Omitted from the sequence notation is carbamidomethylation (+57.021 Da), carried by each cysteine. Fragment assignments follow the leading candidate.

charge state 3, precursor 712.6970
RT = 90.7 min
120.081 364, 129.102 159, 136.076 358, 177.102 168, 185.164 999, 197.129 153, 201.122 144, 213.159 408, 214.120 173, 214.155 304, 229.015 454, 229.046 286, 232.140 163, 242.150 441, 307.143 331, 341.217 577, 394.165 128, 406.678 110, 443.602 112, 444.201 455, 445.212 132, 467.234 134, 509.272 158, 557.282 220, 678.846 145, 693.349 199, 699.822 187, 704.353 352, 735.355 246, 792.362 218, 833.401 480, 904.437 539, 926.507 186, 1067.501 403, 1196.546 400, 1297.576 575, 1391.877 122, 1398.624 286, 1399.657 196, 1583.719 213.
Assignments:
307.143 y(2) +CK
444.201 y(3) +H
557.282 y(4) +L
704.353 y(5) +F
833.401 y(6) +E
904.437 y(7) +A
1067.501 y(8) +Y
1196.546 y(9) +E
1297.576 y(10) +T
1398.624 y(11) +T
699.822 y(11)^2
1583.719 y(13) +NA
792.362 y(13)^2
213.159 b(2) +VL
341.217 b(3) +Q
129.102 y(1)-18
185.164 a(2)
214.120 internal-VN
214.155 internal-LQ-28
242.150 internal-LQ
120.081 imm(F)
136.076 imm(Y)
Putative peptide: VLQLVNATTEYAEFLHCK
P(correct): 99%
Modifications: only the fixed ones; Theoretical neutral mass: 2135.0721 Da; Matched intensity: 72%; Bond coverage: 13 of 17; Protein match: Dynamin-1 (DNM1, Q05193); Residues: 70-87; Taxon: Homo sapiens; Precursor neutral mass: 2135.069 Da; Residues the ladder does not order: V1-L2, L4-V5, N6-A7, C17-K18

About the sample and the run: Sampled organism(s): Homo sapiens. The sample: material: frontal cortex; clinical group: Alzheimer's disease. The proteins had been digested by trypsin. How were the spectra acquired? On Orbitrap Eclipse, using HCD.